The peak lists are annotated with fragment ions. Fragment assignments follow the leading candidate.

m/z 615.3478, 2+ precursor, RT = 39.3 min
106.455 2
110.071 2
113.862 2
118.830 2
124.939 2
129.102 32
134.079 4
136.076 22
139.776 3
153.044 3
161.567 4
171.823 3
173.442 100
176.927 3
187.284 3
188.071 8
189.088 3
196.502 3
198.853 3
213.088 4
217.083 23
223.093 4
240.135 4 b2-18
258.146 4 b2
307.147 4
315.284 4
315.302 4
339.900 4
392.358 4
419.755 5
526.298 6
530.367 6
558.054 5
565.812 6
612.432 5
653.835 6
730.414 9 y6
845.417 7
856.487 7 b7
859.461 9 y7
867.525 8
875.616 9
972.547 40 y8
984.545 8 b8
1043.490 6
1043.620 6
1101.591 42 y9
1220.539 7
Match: KELESRLQQV
Match probability: 99%
Alternatives: none close
Mods: none; Elemental formula: C52H92N16O18; Calculated mass: 1228.6776 Da; Mass error: +2.8 ppm; Explained intensity: 26%; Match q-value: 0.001; Protein's organism: Homo sapiens

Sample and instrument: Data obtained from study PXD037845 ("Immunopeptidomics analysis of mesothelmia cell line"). Sample organism: Homo sapiens. The samples were not digested with a protease. Instrument of acquisition: Orbitrap Fusion.